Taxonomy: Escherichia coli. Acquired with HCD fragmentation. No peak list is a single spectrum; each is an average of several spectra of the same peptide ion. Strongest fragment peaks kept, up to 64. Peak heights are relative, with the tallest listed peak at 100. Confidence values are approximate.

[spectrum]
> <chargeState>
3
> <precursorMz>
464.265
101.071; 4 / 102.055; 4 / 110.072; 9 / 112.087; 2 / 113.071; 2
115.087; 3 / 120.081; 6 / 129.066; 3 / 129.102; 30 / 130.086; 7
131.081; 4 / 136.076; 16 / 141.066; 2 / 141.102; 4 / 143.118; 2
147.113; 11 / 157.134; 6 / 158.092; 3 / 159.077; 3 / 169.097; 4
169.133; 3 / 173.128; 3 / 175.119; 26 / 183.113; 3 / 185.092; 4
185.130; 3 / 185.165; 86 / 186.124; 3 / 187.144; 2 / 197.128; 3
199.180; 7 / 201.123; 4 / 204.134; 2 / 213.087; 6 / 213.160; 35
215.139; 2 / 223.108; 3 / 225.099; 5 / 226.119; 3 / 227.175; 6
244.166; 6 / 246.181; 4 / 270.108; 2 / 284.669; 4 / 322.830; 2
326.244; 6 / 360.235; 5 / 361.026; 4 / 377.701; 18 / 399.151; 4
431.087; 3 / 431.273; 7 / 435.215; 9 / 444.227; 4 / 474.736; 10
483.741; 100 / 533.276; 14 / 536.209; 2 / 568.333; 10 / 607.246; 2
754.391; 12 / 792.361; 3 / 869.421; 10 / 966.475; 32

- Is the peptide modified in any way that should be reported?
  The answer is no.

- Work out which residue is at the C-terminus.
  It is arginine (R).

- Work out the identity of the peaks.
  175.12 [y_1 +R]; 360.24 [y_3 +GK]; 431.27 [y_4 +A]; 568.33 [y_5 +H]; 284.67 [y_5^2]; 754.39 [y_7 +GE]; 377.70 [y_7^2]; 869.42 [y_8 +D]; 435.22 [y_8^2]; 966.48 [y_9 +P]; 483.74 [y_9^2]; 533.28 [y_10^2 +V]; 213.16 [b_2 +VI]; 326.24 [b_3 +I]; 158.09 [y_1-NH3]; 474.74 [y_9-H2O^2]; 185.17 [a_2]; 101.07 [int. AG-CO]; 129.07 [int. AG]; 169.13 [int. VP-CO]; 185.09 [int. PD-CO]; 186.12 [int. GK]; 197.13 [int. VP]; 199.18 [int. II-CO]; 213.09 [int. PD]; 227.18 [int. II]; 270.11 [int. PDG]; 399.15 [int. PDGE]; 536.21 [int. PDGEH]; 607.25 [int. PDGEHA]; 102.06 [immonium E]; 110.07 [immonium H]; 112.09 [immonium R-NH3]

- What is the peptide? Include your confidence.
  {"VIIVPDGEHAGKR": "99%"}

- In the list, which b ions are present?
  b2 and b3.

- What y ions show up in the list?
  y1, y3, y4, y5, y7, y8, y9 and y10.

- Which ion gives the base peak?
  The m/z 483.741 peak is y_9^2, meaning the last 9 residues (PDGEHAGKR), charge 2+.